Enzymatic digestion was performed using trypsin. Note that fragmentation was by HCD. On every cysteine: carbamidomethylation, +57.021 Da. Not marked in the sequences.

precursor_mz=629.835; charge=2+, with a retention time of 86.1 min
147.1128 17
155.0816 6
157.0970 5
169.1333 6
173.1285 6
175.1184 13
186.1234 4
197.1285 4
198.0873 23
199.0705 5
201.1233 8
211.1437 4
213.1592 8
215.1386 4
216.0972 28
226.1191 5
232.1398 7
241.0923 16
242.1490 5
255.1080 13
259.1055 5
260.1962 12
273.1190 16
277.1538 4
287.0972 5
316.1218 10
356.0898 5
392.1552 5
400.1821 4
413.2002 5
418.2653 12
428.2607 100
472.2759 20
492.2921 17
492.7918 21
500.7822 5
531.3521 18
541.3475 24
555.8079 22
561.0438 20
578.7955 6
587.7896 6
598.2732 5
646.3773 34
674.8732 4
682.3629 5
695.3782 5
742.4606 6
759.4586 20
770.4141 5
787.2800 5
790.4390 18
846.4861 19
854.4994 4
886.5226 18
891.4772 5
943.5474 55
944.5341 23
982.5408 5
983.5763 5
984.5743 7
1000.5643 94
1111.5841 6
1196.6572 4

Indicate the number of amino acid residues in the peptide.
12 amino acid residues.

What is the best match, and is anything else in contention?
(carb)-SQGPSLDLSALK (high)

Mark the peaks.
147.1128 (y1) | 260.1962 (y2) | 418.2653 (y4) | 531.3521 (y5) | 646.3773 (y6) | 759.4586 (y7) | 846.4861 (y8) | 943.5474 (y9) | 472.2759 (y9^2) | 1000.5643 (y10) | 500.7822 (y10^2) | 259.1055 (b2) | 316.1218 (b3) | 982.5408 (y10-18) | 1111.5841 (y11-17) | 555.8079 (y11-18^2) | 241.0923 (b2-18) | 155.0816 (internal GP) | 173.1285 (internal SL-28) | 201.1233 (internal SL) | 413.2002 (internal PSLD)

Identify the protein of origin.
Formin-like protein 1 (FMNL1, O95466), residues 685 to 696.

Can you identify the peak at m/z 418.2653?
m/z 418.2653 represents y4, namely the last 4 residues (SALK), charge 1+.

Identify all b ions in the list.
b2 and b3.

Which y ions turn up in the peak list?
y1, y2, y4, y5, y6, y7, y8, y9 and y10.